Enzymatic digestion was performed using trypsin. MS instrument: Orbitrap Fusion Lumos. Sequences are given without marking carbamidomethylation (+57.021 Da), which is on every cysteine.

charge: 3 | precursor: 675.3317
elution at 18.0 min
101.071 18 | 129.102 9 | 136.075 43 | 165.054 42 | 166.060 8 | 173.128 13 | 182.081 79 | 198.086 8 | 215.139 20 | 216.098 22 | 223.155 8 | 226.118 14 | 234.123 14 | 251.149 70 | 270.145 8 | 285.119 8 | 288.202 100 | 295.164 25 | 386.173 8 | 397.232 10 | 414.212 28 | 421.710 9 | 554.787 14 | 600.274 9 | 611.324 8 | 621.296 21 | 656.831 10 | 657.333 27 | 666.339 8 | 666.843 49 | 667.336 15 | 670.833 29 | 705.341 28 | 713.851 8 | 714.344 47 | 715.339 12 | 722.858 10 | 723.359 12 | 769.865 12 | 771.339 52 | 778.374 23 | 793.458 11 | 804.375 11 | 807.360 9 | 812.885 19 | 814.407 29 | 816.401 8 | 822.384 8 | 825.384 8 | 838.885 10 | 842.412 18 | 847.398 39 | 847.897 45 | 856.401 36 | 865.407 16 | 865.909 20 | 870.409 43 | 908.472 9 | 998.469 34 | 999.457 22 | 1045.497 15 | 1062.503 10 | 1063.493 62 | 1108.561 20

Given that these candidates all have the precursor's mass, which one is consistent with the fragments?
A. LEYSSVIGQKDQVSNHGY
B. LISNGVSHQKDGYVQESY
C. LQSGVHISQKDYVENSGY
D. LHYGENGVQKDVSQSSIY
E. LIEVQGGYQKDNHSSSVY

D.

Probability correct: 99%
Fragment ions:
101.071,immonium Q
136.075,immonium Y
182.081,y1
198.086,internal SQ-H2O
216.098,internal SQ
223.155,a2
251.149,b2
295.164,y2
386.173,b7^2+
414.212,b3
600.274,b5
621.296,b11^2+
670.833,b12^2+
705.341,b13-H2O^2+
714.344,b13^2+
769.865,b14-NH3^2+
771.339,b7
778.374,b14^2+
812.885,b15-H2O^2+
842.412,a8
856.401,b16-H2O^2+
865.407,b16^2+
865.909,b16^2+ isotope
870.409,b8
998.469,b9